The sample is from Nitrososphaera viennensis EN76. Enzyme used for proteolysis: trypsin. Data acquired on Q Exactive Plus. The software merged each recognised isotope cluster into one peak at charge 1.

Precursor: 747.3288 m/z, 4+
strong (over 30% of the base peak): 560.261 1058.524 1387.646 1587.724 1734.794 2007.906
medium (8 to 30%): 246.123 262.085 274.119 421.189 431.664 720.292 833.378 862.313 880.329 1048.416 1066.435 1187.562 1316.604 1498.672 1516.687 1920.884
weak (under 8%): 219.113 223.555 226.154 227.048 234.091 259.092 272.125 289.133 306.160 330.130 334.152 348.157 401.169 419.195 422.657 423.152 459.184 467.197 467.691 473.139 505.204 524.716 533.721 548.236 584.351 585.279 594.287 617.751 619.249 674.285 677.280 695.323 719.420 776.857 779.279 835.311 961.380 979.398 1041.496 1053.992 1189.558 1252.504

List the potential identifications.
TC[Carbamidomethyl]KDC[Carbamidomethyl]NTVSWFAEAEEPKLC[Carbamidomethyl]PQC[Carbamidomethyl]R, probability 99%

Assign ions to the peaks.
219.113  internal FA
226.154  internal PK
234.091  a(2)
246.123  internal SW-CO
259.092  internal EE
262.085  b(2)
272.125  internal AEA
274.119  internal SW
289.133  internal C[Carbamidomethyl]K
330.130  internal EAE
348.157  internal FAE
401.169  internal AEAE
419.195  internal FAEA
421.189  internal SWF
431.664  b(7)-H2O^2+
505.204  b(4)
524.716  b(9)-H2O^2+
533.721  b(9)^2+
560.261  y(4)
585.279  y(9)-H2O^2+
594.287  y(9)^2+
617.751  b(10)-H2O^2+
720.292  y(5)
779.279  b(6)
833.378  y(6)
862.313  b(7)-H2O
880.329  b(7)
961.380  b(8)-H2O
979.398  b(8)
1041.496  y(8)-NH3
1048.416  b(9)-H2O
1053.992  y(17)^2+
1058.524  y(8)
1066.435  b(9)
1187.562  y(9)
1252.504  b(10)
1316.604  y(10)
1387.646  y(11)
1498.672  y(12)-H2O
1516.687  y(12)
1587.724  y(13)
1734.794  y(14)
1920.884  y(15)
2007.906  y(16)

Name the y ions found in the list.
y4, y5, y6, y8, y9, y10, y11, y12, y13, y14, y15, y16 and y17.

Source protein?
Uncharacterized protein (NVIE_012480, A0A060HPL3), residues 86 to 109.

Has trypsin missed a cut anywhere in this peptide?
It contains 2, located after K3 and K18.